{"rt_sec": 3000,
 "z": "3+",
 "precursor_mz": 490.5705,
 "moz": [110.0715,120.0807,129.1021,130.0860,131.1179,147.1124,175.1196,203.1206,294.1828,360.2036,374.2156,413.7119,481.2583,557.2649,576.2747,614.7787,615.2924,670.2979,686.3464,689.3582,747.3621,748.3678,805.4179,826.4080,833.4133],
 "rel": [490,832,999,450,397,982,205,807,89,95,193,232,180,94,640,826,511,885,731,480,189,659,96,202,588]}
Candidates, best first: {"LQDSAEHLSDQAR": 0.99}
Modifications: none | Precursor mass error: -0.7 ppm | Explained intensity: 36% | Backbone bonds with an ion: 7 of 12 | From protein: Aerotaxis receptor (PP_2111, Q88L25) | Precursor neutral mass: 1468.690 Da
Annotation:
H immonium: 110.0715
y1: 175.1196
y3: 374.2156
y7²⁺: 413.7119
y10²⁺: 557.2649
y5: 576.2747
y11²⁺: 614.7787
y12-NH3²⁺: 670.2979
y6: 689.3582
y7: 826.4080

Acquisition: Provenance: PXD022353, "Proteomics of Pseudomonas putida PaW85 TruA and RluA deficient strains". The sample was taken from Pseudomonas putida KT2440. Protease: trypsin. These spectra were measured on LTQ Orbitrap XL.